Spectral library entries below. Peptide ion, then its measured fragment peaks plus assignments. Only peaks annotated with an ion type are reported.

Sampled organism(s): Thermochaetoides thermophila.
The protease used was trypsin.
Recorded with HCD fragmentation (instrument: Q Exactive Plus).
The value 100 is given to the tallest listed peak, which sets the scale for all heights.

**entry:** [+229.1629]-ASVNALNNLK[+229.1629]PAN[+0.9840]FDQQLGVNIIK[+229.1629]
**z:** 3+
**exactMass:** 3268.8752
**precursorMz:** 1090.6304
idx	m/e	I	ion
1	230.170	54	whole tag
2	301.207	13	b1
3	376.275	40	y1
4	388.238	12	b2
5	487.306	11	b3
6	489.358	18	y2
7	601.350	18	b4
8	602.443	9	y3
9	672.384	19	b5
10	716.485	25	y4
11	733.938	9	b10-NH3++
12	742.452	97	b10++
13	742.954	100	b10++ isotope
14	785.474	15	b6
15	815.554	7	y5
16	826.498	13	b12++
17	826.997	17	b12++ isotope
18	872.574	31	y6
19	875.498	7	b13-NH3++
20	884.010	66	b13++
21	884.511	89	b13++ isotope
22	899.508	12	b7
23	957.541	7	b14++
24	958.045	9	b14++ isotope
25	985.656	12	y7
26	1013.553	16	b8
27	1015.057	22	b15++
28	1072.624	7	y15++
29	1073.124	11	y15++ isotope
30	1126.641	16	b9
31	1143.117	8	b17++
32	1224.748	8	y9-NH3
33	1241.781	13	y9
34	1277.707	7	b20++
35	1483.899	17	b10
36	1503.871	17	y11
37	1786.980	8	y14
END
Posterior probability: 98%

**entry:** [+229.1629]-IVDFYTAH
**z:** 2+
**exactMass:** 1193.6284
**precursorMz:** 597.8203
idx	m/e	I	ion
1	110.071	32	imm H
2	120.080	5	imm F
3	136.075	23	imm Y
4	156.076	100	y1
5	209.103	6	y2-H2O
6	227.113	24	y2
7	230.170	11	whole tag
8	310.151	1	y3-H2O
9	315.258	7	a1
10	328.160	8	y3
11	343.253	14	b1
12	414.327	1	a2
13	442.321	10	b2
14	491.224	2	y4
15	557.348	66	b3
16	588.816	2	p-H2O++
17	638.292	3	y5
18	676.421	6	a4
19	704.417	53	b4
20	839.485	10	a5
21	852.382	1	y7
22	867.480	32	b5
23	940.532	6	a6
24	950.517	19	b6-H2O
25	968.528	28	b6
26	1011.570	3	a7
27	1021.554	10	b7-H2O
28	1039.566	14	b7
END
Posterior probability: 99%